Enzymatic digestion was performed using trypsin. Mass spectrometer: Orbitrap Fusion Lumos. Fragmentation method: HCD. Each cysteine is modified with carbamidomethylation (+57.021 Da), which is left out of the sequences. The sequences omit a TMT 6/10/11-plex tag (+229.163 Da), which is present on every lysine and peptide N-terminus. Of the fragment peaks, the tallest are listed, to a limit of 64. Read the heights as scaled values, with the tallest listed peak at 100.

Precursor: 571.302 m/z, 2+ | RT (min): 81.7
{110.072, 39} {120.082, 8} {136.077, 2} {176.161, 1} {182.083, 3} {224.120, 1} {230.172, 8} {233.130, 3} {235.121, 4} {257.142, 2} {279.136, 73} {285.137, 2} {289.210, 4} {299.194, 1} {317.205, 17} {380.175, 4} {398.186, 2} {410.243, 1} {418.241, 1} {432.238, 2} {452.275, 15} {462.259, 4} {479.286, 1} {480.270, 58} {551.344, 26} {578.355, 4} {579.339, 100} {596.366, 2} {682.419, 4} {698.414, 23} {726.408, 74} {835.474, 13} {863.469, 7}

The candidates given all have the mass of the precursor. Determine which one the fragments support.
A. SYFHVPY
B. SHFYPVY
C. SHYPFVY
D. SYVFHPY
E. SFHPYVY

D fits best.

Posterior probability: 99%
Fragment matches: 110.072 [imm H]; 120.082 [imm F]; 136.077 [imm Y]; 182.083 [y1]; 230.172 [intact tag]; 235.121 [internal HP]; 257.142 [internal FH-CO]; 279.136 [y2]; 285.137 [internal FH]; 289.210 [a1]; 317.205 [b1]; 398.186 [y3-H2O]; 432.238 [b5++]; 452.275 [a2]; 462.259 [b2-H2O]; 480.270 [b2]; 551.344 [a3]; 579.339 [b3]; 698.414 [a4]; 726.408 [b4]; 835.474 [a5]; 863.469 [b5]